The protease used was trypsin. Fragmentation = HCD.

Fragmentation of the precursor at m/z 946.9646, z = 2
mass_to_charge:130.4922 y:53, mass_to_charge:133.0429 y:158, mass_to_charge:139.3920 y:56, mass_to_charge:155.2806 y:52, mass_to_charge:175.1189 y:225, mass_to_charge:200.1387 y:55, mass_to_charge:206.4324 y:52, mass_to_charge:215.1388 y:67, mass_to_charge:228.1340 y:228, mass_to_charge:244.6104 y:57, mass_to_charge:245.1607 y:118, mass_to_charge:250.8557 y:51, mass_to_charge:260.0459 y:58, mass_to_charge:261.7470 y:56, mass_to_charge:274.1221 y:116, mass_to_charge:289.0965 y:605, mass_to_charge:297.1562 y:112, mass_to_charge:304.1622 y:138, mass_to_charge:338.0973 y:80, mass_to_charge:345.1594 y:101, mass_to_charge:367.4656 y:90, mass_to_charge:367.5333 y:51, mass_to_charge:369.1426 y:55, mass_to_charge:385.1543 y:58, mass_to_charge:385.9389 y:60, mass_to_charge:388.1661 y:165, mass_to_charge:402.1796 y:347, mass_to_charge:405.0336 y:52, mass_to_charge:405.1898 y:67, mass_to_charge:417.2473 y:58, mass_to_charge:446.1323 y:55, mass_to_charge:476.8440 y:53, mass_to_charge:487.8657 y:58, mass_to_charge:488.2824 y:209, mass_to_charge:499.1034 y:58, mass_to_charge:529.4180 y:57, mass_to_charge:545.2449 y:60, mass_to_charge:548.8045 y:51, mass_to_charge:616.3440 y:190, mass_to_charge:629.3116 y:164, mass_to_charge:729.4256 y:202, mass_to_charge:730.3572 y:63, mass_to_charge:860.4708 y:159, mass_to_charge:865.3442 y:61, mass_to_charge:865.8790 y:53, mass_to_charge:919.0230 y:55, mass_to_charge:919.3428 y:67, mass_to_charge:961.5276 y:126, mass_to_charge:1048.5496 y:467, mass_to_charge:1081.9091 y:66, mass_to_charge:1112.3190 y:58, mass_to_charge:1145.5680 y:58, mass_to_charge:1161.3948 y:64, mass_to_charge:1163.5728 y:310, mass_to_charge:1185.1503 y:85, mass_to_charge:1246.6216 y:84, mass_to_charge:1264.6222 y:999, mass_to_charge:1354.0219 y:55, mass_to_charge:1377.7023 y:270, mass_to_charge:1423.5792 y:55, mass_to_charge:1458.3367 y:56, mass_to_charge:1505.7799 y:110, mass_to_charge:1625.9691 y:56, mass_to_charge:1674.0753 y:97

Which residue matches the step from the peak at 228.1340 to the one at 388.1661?
Gap: 160.0321 | Match: cysteine (C) with carbamidomethylation | Residue mass: 160.0306

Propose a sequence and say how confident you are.
#1 [Carbamyl]-ALC[Carbamidomethyl]QITDSTMLQAIER - 99%

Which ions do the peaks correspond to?
| m/z | ion |
|---|---|
| 133.04 | C(cam) immonium |
| 175.12 | y1+ |
| 200.14 | a2+ |
| 215.14 | int(IT) |
| 228.13 | b2+ |
| 274.12 | int(LC[Carbamidomethyl]) |
| 289.10 | int(C[Carbamidomethyl]Q) |
| 304.16 | y2+ |
| 388.17 | b3+ |
| 402.18 | int(LC[Carbamidomethyl]Q) |
| 417.25 | y3+ |
| 488.28 | y4+ |
| 616.34 | y5+ |
| 629.31 | b5+ |
| 729.43 | y6+ |
| 730.36 | b6+ |
| 860.47 | y7+ |
| 961.53 | y8+ |
| 1048.55 | y9+ |
| 1145.57 | y10-H2O+ |
| 1163.57 | y10+ |
| 1246.62 | y11-H2O+ |
| 1264.62 | y11+ |
| 1377.70 | y12+ |
| 1505.78 | y13+ |

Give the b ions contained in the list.
b2, b3, b5 and b6.